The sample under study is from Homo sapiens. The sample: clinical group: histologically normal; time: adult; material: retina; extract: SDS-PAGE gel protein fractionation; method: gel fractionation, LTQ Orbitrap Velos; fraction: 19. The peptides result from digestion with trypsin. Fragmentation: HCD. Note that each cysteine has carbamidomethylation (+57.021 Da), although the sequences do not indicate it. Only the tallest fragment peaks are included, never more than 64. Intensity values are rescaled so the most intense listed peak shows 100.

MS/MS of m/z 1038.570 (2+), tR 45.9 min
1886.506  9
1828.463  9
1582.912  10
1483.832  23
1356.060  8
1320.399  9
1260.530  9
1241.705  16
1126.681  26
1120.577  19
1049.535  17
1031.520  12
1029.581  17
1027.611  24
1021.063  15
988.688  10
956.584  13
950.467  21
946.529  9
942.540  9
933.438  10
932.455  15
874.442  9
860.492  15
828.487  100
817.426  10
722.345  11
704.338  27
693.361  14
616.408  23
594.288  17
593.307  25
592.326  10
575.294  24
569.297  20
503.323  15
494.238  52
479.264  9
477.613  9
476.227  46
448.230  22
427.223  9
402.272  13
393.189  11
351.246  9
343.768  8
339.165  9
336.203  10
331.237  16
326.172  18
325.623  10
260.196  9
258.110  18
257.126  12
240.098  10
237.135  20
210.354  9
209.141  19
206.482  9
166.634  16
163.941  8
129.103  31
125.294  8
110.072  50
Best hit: Q[Deamidated]QVHVELDVAKPDLTAALK
Assignment confidence: 0.98
Formula: C92H154N24O30
Matched intensity: 76%
Bonds covered: 15 of 18
Protein match: Glial fibrillary acidic protein (GFAP, P14136)
Residues: 218-236
Peak annotations:
m/z 260.196: y(2) +LK
m/z 331.237: y(3) +A
m/z 402.272: y(4) +A
m/z 503.323: y(5) +T
m/z 616.408: y(6) +L
m/z 828.487: y(8) +PD
m/z 956.584: y(9) +K
m/z 1027.611: y(10) +A
m/z 1126.681: y(11) +V
m/z 1241.705: y(12) +D
m/z 1483.832: y(14) +EL
m/z 1582.912: y(15) +V
m/z 860.492: y(16)²⁺ +H
m/z 258.110: b(2) +Q[Deamidated]Q
m/z 494.238: b(4) +VH
m/z 593.307: b(5) +V
m/z 722.345: b(6) +E
m/z 950.467: b(8) +LD
m/z 1049.535: b(9) +V
m/z 1120.577: b(10) +A
m/z 129.103: y(1)-H2O
m/z 240.098: b(2)-H2O
m/z 339.165: b(3)-H2O
m/z 476.227: b(4)-H2O
m/z 575.294: b(5)-H2O
m/z 704.338: b(6)-H2O
m/z 817.426: b(7)-H2O
m/z 932.455: b(8)-H2O
m/z 933.438: b(8)-NH3
m/z 1031.520: b(9)-H2O
m/z 1029.581: parent-H2O²⁺
m/z 209.141: internal VH-CO
m/z 237.135: internal VH
m/z 326.172: internal PDL
m/z 336.203: internal VHV
m/z 427.223: internal PDLT
m/z 479.264: internal HVEL
m/z 569.297: internal PDLTAA
m/z 110.072: immonium H